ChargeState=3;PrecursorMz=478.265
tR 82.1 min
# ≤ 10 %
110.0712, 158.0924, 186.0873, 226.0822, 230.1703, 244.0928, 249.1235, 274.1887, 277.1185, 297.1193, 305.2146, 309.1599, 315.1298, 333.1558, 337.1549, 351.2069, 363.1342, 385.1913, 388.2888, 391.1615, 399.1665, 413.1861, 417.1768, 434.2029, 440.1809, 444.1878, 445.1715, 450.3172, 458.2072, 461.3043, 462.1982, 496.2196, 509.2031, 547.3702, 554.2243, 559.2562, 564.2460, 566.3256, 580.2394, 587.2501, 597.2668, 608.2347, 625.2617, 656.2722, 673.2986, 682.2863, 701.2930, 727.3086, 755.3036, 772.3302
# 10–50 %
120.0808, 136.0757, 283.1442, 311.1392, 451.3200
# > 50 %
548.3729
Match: FYFENALPK[TMTpro] 99%
Matched intensity: 79% | Bonds covered: 7 of 8 | From protein: Calcium/calmodulin-dependent protein kinase type II subunit delta (Camk2d, P15791) | Location: 431-439 | Organism: Rattus norvegicus | Neutral mass: 1431.773 Da | Order taken from the database: F1-Y2
Ions assigned: immonium F = 120.08, immonium Y = 136.08, internal-NA-CO = 158.09, internal-NA = 186.09, internal-EN-H2O = 226.08, internal-EN = 244.09, internal-FE-CO = 249.12, internal-FE = 277.12, a2 = 283.14, internal-ENA-H2O = 297.12, intact tag = 305.21, b2 = 311.14, internal-ENA = 315.13, internal-FEN = 391.16, internal-YFE = 440.18, y1 = 451.32, b3 = 458.21, internal-FENA = 462.20, y2 = 548.37, internal-YFEN = 554.22, a4 = 559.26, b4 = 587.25, a5 = 673.30, b5 = 701.29, b6-NH3 = 755.30, b6 = 772.33

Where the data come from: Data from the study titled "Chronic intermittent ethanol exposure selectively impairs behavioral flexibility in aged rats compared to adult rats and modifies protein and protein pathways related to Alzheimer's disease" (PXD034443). The sample was prepared from Rattus norvegicus. Experimental condition: material: hippocampus; time: young adult (8 weeks old at start); tmt mix: ethanol gavage and water gavage rats; fraction: 5. Digestion: trypsin. Analysis was carried out on Q Exactive HF.